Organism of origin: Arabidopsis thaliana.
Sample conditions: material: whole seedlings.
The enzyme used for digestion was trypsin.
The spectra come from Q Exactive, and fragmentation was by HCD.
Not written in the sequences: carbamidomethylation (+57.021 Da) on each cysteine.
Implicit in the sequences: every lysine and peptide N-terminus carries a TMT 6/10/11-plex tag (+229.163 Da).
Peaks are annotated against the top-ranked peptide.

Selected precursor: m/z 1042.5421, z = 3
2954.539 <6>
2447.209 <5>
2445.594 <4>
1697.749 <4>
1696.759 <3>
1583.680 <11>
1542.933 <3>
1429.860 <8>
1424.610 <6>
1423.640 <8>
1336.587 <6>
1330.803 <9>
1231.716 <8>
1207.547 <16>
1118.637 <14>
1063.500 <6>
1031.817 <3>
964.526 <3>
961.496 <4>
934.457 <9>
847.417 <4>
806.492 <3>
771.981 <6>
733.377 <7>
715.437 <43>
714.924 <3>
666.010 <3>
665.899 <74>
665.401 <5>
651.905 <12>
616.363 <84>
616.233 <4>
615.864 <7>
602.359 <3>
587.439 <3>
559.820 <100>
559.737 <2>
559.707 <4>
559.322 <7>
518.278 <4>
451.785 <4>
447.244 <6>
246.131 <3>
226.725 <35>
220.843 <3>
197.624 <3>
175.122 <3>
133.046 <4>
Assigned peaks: y1 +R = 175.12; y4 +GQS = 447.24; y5 +A = 518.28; y7 +SQ = 733.38; y8 +N = 847.42; y9 +S = 934.46; y10 +E = 1063.50; y12 +GS = 1207.55; y13 +E = 1336.59; y14 +S = 1423.64; y15 +C = 1583.68; y16 +L = 1696.76; b1 +K = 587.44; b4++ +EGE = 451.79; b6 +TD = 1118.64; b6++ = 559.82; b7 +L = 1231.72; b7++ = 616.36; b8 +V = 1330.80; b8++ = 665.90; b9 +V = 1429.86; b9++ = 715.44; b10 +L = 1542.93; b10++ = 771.98; imm. C(cam) = 133.05; y16 M+1 = 1697.75
Plausible peptides:
#1 KEGETDLVVLCSEGSESNSQAGQSR: 99%
PTMs: only the fixed ones; Matched intensity: 78%; Bond coverage: 17 of 24; Precursor neutral mass: 3124.604 Da